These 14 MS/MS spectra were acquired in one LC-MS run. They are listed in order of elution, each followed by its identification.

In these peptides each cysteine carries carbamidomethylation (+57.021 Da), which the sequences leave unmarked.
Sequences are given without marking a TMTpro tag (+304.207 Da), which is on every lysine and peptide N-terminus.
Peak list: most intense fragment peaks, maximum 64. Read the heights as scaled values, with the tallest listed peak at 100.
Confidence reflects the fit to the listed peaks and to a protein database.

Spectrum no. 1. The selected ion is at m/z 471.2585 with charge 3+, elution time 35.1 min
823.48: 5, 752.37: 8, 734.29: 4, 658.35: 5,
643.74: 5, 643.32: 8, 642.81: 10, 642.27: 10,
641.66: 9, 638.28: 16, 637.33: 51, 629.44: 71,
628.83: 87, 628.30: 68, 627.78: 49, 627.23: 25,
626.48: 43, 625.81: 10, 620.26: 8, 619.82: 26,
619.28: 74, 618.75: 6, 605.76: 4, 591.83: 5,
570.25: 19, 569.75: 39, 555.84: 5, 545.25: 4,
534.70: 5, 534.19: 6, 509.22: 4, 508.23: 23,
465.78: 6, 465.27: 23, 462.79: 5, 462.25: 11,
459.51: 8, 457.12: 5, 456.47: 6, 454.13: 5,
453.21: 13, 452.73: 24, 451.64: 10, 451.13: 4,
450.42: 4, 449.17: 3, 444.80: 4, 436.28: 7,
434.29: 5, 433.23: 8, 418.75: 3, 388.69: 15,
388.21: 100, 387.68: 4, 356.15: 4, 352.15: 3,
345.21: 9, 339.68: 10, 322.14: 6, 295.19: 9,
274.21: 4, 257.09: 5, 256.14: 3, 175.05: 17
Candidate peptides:
1. QRADEYAVR [secure]
Matched intensity: 41%; Observed mass: 1410.754 Da; Residues the ladder does not order: none
Ion assignments:
- b4^2, 388.21
- b8^2, 619.28
- y5, 637.33
- b7^2, 569.75
- b5^2, 452.73
- y4, 508.23
- precursor-H2O^3, 465.27
- y1, 175.05
- y5 isotope, 638.28
- b3-H2O, 642.27
- b2^2, 295.19
- y3, 345.21
- y6, 752.37
- b1, 433.23
- b6^2, 534.19
- y7, 823.48
- y2-NH3, 257.09
- y2, 274.21
- y4 isotope, 509.22
- y2-H2O, 256.14

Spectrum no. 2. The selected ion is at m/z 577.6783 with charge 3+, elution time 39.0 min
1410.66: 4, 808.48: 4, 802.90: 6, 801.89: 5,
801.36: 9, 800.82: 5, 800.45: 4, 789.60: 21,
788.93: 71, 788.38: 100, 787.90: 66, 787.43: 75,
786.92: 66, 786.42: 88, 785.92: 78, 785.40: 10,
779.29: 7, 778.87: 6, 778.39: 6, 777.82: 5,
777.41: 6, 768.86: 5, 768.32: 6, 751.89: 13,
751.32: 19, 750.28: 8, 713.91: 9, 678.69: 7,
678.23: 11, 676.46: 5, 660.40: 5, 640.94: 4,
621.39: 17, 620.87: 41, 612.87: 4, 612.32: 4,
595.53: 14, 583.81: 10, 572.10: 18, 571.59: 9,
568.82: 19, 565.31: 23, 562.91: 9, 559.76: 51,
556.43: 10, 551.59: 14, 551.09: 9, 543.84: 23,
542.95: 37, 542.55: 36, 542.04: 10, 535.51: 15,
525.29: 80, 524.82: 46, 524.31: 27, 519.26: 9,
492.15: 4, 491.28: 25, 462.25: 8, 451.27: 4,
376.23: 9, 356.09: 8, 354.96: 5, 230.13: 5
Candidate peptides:
1. ADKNEGGK [probable]
Matched intensity: 13%; Protein's organism: Streptomyces formicae; Observed mass: 1730.013 Da; Residues the ladder does not order: none
Ion assignments:
- y6^2, 620.87
- b2, 491.28
- y3, 565.31
- precursor-H2O^3, 572.10
- y7^2, 678.23
- b5^2, 583.81
- b1, 376.23
- b4^2, 519.26
- b3^2, 462.25
- y4-H2O, 676.46
- y5, 808.48
- b2 isotope, 492.15
- y1, 451.27
- b7^2, 640.94

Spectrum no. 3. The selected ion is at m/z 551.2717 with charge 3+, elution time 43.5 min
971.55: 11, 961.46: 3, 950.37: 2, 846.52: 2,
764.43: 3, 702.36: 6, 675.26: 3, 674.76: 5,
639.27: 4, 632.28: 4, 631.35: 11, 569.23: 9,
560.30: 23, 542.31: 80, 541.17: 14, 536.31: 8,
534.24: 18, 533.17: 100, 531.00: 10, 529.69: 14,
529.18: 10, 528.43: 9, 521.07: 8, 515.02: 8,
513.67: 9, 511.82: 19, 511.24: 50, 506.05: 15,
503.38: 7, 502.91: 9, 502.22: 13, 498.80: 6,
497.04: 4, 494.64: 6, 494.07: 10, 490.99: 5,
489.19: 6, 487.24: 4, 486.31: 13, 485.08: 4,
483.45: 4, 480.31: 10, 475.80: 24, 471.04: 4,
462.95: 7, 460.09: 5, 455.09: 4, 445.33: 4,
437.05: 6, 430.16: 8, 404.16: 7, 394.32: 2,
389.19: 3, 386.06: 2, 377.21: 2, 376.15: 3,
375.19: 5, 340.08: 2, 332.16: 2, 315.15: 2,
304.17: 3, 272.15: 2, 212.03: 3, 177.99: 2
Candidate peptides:
1. ICEGGEAAGQAER [secure]
Matched intensity: 37%; Protein's organism: Streptomyces formicae; Observed mass: 1650.793 Da; Residues the ladder does not order: I1-G4, G5-E6, G9-Q10, E12-R13
Ion assignments:
- y5-H2O, 542.31
- b7^2, 511.24
- b6^2, 475.80
- y5, 560.30
- b7-H2O^2, 502.22
- y4-NH3, 486.31
- y6, 631.35
- y7, 702.36
- y3, 375.19
- y4-NH3 isotope, 487.24
- y6 isotope, 632.28
- y2, 304.17
- b4, 764.43
- b6, 950.37

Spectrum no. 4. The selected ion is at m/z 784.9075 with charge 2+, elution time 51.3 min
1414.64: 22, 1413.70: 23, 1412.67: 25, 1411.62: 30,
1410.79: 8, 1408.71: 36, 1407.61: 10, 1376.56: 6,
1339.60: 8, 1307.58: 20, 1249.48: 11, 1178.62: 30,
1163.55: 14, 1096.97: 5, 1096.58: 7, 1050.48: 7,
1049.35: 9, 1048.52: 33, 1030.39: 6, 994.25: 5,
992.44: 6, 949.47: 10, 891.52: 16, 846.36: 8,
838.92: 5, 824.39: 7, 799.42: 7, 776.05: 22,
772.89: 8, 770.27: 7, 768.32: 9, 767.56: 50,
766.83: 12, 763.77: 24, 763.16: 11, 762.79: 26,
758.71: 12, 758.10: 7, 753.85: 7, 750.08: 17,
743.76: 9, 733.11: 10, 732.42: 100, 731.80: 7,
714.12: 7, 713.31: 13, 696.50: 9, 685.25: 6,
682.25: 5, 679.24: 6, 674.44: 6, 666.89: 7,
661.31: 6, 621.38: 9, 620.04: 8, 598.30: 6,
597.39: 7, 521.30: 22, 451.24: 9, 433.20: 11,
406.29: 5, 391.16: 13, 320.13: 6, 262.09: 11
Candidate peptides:
1. TDVTGLTADESR [secure]
Matched intensity: 25%; Protein's organism: Streptomyces formicae; Observed mass: 1567.800 Da; Residues the ladder does not order: T4-L6, A8-D9, S11-R12
Ion assignments:
- y10, 1048.52
- b9, 1178.62
- b2, 521.30
- precursor-H2O^2, 776.05
- b10, 1307.58
- b6, 891.52
- y11, 1163.55
- y3, 391.16
- y2, 262.09
- y9, 949.47
- y10 isotope, 1049.35
- b7, 992.44
- y6-NH3, 661.31
- b11-H2O, 1376.56
- b1, 406.29

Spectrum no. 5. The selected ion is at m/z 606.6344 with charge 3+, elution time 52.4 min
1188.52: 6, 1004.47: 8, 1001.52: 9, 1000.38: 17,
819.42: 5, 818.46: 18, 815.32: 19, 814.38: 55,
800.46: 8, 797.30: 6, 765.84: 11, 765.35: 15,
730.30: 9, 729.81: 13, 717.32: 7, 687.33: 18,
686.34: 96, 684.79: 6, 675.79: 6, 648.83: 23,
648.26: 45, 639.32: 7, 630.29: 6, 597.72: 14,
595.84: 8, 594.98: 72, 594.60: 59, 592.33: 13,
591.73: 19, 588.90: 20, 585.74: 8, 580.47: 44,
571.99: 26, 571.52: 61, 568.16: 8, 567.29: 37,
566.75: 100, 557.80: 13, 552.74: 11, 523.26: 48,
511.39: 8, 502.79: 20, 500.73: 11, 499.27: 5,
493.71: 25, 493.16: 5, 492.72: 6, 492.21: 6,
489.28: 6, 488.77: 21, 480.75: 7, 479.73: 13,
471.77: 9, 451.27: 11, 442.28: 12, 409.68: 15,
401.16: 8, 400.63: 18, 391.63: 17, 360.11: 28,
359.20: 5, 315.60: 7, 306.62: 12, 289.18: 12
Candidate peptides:
1. HSTSTWQYYAGGR [secure]
Matched intensity: 58%; Protein's organism: Streptomyces formicae; Observed mass: 1816.881 Da; Residues the ladder does not order: S2-T3, G11-R13
Ion assignments:
- b7^2, 566.75
- y6, 686.34
- y10^2, 594.98
- y7, 814.38
- y5, 523.26
- b8^2, 648.26
- y4, 360.11
- b6-H2O^2, 493.71
- b6^2, 502.79
- y7 isotope, 815.32
- b5, 818.46
- y6 isotope, 687.33
- y8, 1000.38
- b5^2, 409.68
- b10^2, 765.35
- b7-H2O^2, 557.80
- b9^2, 729.81
- y3, 289.18
- b1, 442.28
- y8^2, 500.73
- y8 isotope, 1001.52
- b2-H2O, 511.39
- y10-H2O^2, 585.74
- b6, 1004.47
- b5-H2O, 800.46
- b4, 717.32
- b8-H2O^2, 639.32
- b3^2, 315.60
- b3, 630.29
- y10, 1188.52
- b4^2, 359.20
- b5 isotope, 819.42

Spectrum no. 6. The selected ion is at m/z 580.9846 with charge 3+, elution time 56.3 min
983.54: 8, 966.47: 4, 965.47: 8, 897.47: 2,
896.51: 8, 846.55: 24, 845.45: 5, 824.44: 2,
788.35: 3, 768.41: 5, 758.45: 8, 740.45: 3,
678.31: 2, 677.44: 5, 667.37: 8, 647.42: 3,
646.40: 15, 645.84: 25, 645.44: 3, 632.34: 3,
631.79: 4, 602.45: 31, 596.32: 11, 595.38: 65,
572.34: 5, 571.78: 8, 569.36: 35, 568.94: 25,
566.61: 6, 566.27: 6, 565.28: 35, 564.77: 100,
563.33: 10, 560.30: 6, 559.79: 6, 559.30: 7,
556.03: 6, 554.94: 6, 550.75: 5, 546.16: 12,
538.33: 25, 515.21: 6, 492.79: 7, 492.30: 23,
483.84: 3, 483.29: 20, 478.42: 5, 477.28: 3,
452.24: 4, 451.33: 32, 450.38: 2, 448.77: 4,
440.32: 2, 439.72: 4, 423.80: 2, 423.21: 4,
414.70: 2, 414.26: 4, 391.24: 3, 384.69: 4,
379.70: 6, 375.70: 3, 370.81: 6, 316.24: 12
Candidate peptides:
1. NTFTQSYGSK [secure]
Matched intensity: 56%; Observed mass: 1739.932 Da; Residues the ladder does not order: N1-F3
Ion assignments:
- b7-H2O^2, 564.77
- y3, 595.38
- y1, 451.33
- b8^2, 602.45
- y2, 538.33
- b9^2, 645.84
- a2 or b6^2, 492.30
- b6-H2O^2, 483.29
- y3 isotope, 596.32
- b3, 667.37
- b6-H2O, 965.47
- y4, 758.45
- b6, 983.54
- b5, 896.51
- b4, 768.41
- y5, 845.45
- b5^2, 448.77
- y1 isotope, 452.24
- y5^2, 423.21
- a1, 391.24
- b5 isotope, 897.47

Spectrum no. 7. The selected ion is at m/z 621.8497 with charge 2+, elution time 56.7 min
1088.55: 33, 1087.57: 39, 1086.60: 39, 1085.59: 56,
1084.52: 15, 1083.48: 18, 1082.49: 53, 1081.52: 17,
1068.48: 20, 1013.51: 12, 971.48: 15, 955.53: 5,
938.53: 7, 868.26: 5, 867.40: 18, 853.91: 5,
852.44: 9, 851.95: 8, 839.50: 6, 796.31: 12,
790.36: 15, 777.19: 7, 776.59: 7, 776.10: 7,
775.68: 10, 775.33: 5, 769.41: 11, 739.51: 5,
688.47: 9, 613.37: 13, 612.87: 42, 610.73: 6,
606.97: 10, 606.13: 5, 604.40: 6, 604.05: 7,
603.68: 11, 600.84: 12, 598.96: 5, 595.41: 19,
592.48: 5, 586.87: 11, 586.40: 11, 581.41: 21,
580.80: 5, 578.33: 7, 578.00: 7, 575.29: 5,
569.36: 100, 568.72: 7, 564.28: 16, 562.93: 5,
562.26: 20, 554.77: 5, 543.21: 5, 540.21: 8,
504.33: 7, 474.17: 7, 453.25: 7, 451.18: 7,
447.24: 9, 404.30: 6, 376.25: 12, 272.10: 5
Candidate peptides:
1. AAGPSPWPR [probable]
Matched intensity: 17%; Protein's organism: Streptomyces formicae; Observed mass: 1241.685 Da; Residues the ladder does not order: P4-S5, P6-W7
Ion assignments:
- precursor-H2O^2, 612.87
- b8, 1068.48
- y8, 867.40
- b7, 971.48
- b1, 376.25
- y7, 796.31
- b2, 447.24
- b5, 688.47
- b3, 504.33
- y8 isotope, 868.26
- y2, 272.10

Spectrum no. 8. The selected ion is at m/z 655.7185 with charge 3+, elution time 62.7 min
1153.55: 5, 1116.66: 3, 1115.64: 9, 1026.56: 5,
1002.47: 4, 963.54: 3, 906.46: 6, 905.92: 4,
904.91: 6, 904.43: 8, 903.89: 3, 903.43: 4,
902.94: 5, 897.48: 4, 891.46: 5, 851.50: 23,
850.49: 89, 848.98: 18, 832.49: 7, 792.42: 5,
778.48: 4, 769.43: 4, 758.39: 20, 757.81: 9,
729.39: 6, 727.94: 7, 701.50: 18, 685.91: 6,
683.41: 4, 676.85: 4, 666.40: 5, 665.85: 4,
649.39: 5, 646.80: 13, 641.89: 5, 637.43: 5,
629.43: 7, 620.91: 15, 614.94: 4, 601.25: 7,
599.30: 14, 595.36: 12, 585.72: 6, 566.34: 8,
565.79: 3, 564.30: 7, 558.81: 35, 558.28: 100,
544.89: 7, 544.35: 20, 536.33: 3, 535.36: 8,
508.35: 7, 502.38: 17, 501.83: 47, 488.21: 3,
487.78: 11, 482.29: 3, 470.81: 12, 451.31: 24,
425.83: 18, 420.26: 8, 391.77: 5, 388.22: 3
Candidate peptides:
1. GLAHVGYIPSASGK [secure]
Matched intensity: 57%; Protein's organism: Streptomyces formicae; Observed mass: 1964.134 Da; Residues the ladder does not order: G1-H4, P9-S10
Ion assignments:
- b8^2, 558.28
- y6, 850.49
- b7^2, 501.83
- y1, 451.31
- y6 isotope, 851.50
- b13^2, 758.39
- y6^2, 425.83
- y11-H2O^2, 701.50
- y3, 595.36
- b8, 1115.64
- b6^2, 420.26
- y2, 508.35
- y6-H2O, 832.49
- b11^2, 685.91
- b12^2, 729.39
- b5^2, 391.77
- y4, 666.40
- y4-NH3, 649.39
- b4, 683.41
- b7, 1002.47
- b8 isotope, 1116.66
- y7^2, 482.29
- y7, 963.54

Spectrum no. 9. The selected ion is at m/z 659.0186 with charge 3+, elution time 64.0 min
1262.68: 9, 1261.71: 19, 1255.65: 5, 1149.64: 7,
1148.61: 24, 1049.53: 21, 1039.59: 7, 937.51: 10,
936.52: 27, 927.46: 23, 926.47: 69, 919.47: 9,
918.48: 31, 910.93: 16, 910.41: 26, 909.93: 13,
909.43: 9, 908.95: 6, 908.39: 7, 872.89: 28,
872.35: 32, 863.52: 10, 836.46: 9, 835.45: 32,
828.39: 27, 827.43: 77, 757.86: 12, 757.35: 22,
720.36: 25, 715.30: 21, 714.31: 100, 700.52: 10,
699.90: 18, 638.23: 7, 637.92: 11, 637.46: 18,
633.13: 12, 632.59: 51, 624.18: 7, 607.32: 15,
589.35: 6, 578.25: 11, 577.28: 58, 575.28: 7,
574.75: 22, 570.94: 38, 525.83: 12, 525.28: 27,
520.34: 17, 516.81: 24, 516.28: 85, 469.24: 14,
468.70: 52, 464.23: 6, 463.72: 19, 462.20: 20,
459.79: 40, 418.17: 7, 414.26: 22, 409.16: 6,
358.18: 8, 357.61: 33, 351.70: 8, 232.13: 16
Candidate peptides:
1. SQSIDTIVIHDTEGR [secure]
Matched intensity: 72%; Protein's organism: Streptomyces formicae; Observed mass: 1974.034 Da; Residues the ladder does not order: S1-Q2, T12-E13, G14-R15
Ion assignments:
- y6, 714.31
- b7-H2O^2, 516.28
- y7, 827.43
- y8, 926.47
- y5, 577.28
- y10^2, 570.94
- y6^2, 357.61
- b5, 835.45
- b13^2, 872.35
- b6-H2O, 918.48
- b6, 936.52
- y7 isotope, 828.39
- b7^2, 525.28
- b4, 720.36
- b8, 1148.61
- y8 isotope, 927.46
- y7^2, 414.26
- b8^2, 574.75
- b11^2, 757.35
- y6 isotope, 715.30
- b7, 1049.53
- y4, 462.20
- y8^2, 463.72
- b9, 1261.71
- b10^2, 699.90
- b2, 520.34
- y2, 232.13
- b3, 607.32
- y5 isotope, 578.25
- b13-H2O^2, 863.52
- b6 isotope, 937.51
- y8-NH3, 909.43
- b5 isotope, 836.46
- b9 isotope, 1262.68
- b8 isotope, 1149.64
- b5^2, 418.17
- y9, 1039.59
- b3-H2O, 589.35
- y11, 1255.65

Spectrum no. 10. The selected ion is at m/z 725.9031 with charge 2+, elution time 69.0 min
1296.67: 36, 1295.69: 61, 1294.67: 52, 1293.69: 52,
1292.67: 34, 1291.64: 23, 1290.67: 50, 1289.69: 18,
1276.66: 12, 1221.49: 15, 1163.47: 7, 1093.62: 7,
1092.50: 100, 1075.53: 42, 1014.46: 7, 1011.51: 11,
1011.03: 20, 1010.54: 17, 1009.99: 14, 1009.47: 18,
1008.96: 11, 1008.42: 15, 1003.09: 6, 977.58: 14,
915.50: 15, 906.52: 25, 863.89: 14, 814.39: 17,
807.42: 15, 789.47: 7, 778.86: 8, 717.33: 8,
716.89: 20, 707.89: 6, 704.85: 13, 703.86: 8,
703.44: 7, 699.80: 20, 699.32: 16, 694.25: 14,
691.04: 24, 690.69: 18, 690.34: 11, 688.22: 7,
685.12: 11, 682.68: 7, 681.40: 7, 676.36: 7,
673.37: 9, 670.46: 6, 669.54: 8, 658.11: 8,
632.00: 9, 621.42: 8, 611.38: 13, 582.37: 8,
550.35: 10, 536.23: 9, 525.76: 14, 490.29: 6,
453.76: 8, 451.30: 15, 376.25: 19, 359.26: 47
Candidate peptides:
1. ACGTLVADALR [secure]
Matched intensity: 31%; Protein's organism: Streptomyces formicae; Observed mass: 1449.792 Da; Residues the ladder does not order: G3-T4
Ion assignments:
- b8, 1092.50
- y3, 359.26
- y10, 1075.53
- b6, 906.52
- precursor-H2O^2, 716.89
- b1, 376.25
- b5, 807.42
- y9, 915.50
- b7, 977.58
- b4, 694.25
- b10, 1276.66
- b2, 536.23
- b8 isotope, 1093.62
- b4-H2O, 676.36
- b9, 1163.47
- b5-H2O, 789.47

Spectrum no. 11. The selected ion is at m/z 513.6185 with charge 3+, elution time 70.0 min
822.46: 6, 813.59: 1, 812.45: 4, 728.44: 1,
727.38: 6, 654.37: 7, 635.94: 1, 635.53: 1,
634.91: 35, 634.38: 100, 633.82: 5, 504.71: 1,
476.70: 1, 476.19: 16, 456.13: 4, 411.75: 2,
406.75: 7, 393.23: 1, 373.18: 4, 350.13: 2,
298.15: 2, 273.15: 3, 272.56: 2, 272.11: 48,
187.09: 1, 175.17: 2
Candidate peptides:
1. LGSHLPWGDPR [probable]
Matched intensity: 65%; Observed mass: 1537.834 Da; Residues the ladder does not order: L1-L5, P6-D9, P10-R11
Ion assignments:
- b9^2, 634.38
- y2, 272.11
- b5^2, 406.75
- y7-H2O, 822.46
- y6, 727.38
- b5, 812.45
- y6 isotope, 728.44
- b5 isotope, 813.59

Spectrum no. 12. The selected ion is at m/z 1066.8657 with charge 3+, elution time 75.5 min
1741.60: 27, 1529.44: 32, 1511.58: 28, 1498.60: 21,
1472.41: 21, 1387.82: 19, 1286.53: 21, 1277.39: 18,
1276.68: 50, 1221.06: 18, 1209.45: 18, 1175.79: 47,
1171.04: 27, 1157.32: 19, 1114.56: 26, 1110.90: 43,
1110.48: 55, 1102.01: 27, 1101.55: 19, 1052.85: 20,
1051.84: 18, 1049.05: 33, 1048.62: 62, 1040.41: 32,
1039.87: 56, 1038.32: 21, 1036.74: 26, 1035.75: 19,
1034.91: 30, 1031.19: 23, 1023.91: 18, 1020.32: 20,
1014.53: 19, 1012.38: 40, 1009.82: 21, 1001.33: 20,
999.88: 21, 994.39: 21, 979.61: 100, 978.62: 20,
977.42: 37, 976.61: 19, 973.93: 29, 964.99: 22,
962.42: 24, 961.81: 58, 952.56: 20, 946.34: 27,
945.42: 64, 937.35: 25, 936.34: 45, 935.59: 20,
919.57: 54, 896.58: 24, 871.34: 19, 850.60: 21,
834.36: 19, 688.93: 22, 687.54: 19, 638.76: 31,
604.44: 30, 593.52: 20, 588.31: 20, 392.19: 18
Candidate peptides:
1. AVLVYEPVTPEDGADADADDEEAAK [probable]
Matched intensity: 25%; Protein's organism: Streptomyces formicae; Observed mass: 3197.575 Da; Residues the ladder does not order: A1-L3, P7-V8, P10-D17, A18-E22, A23-K25
Ion assignments:
- b6, 979.61
- y16^2, 961.81
- y19^2, 1110.48
- b9, 1276.68
- b8, 1175.79
- y17^2, 1012.38
- b5, 850.60
- b3, 588.31
- y3, 593.52
- y19-H2O^2, 1101.55
- b4, 687.54
- b17^2, 1023.91

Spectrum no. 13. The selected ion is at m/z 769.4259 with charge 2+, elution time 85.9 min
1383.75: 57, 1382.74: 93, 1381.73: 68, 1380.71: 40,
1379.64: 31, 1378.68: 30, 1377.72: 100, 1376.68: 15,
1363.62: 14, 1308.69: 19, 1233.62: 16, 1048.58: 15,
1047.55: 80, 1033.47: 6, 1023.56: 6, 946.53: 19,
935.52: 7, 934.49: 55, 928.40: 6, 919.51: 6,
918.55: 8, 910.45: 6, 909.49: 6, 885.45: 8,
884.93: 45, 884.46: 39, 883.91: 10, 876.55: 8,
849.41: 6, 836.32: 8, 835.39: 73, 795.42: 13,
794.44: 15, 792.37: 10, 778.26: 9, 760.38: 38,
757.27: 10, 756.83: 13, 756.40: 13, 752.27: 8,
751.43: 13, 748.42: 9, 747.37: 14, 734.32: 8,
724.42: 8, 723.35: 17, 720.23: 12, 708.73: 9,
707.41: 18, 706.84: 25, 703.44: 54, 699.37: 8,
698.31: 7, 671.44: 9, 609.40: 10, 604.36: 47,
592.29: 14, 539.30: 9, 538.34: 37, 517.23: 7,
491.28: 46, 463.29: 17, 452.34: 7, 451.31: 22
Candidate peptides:
1. WLVGWSSTAAR [secure]
Matched intensity: 33%; Protein's organism: Streptomyces formicae; Observed mass: 1536.837 Da; Residues the ladder does not order: S7-A10
Ion assignments:
- y10, 1047.55
- y8, 835.39
- y9, 934.49
- b3, 703.44
- b2, 604.36
- b1, 491.28
- b5, 946.53
- a1, 463.29
- y10 isotope, 1048.58
- b10, 1363.62
- y6, 592.29
- y7, 778.26
- y8 isotope, 836.32
- a5, 918.55
- y9 isotope, 935.52
- b5-H2O, 928.40
- b6, 1033.47

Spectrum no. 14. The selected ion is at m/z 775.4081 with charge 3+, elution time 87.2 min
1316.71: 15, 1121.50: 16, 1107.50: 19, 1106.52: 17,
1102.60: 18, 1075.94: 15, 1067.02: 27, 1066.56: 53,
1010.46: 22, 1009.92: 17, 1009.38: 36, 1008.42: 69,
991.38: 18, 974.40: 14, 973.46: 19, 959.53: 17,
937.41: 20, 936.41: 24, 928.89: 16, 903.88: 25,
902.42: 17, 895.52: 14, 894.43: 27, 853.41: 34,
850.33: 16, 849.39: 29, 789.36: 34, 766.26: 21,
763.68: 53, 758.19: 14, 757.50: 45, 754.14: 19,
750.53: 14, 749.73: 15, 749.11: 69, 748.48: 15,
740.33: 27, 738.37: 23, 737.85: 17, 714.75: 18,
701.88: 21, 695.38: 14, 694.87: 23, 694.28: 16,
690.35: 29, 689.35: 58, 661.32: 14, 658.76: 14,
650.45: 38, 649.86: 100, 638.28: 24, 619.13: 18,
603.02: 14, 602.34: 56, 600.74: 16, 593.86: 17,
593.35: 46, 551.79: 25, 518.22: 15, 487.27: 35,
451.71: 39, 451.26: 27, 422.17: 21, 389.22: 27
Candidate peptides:
1. GEVAQLAETINQM[+15.9949]TETLR [secure]
Matched intensity: 43%; Observed mass: 2323.202 Da; Residues the ladder does not order: G1-A4, T16-R18
Ion assignments:
- b10-H2O^2, 649.86
- y8, 1008.42
- b9^2, 602.34
- b17-H2O^2, 1066.56
- b9-H2O^2, 593.35
- y8 isotope, 1009.38
- b5, 789.36
- b13^2, 853.41
- y3, 389.22
- y7, 894.43
- b14^2, 903.88
- y6, 766.26
- b7, 973.46
- b8, 1102.60
- y5, 619.13
- y8-NH3, 991.38
- b6, 902.42
- b15-H2O^2, 959.53
- y9, 1121.50
- b10, 1316.71
- y4, 518.22
- b7 isotope, 974.40
- y7 isotope, 895.52
- b4, 661.32
- b10^2, 658.76

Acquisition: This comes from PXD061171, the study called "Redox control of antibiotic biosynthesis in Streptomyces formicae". In terms of species, the sample is from Streptomyces formicae. Experimental condition: material: whole-cell biomass; medium: SFM agar; time: 5 days growth. The peptides come from proteins digested with trypsin. MS instrument: Orbitrap Eclipse | fragmentation: CID. Fragments were measured at unit resolution, so match them within 0.5 m/z.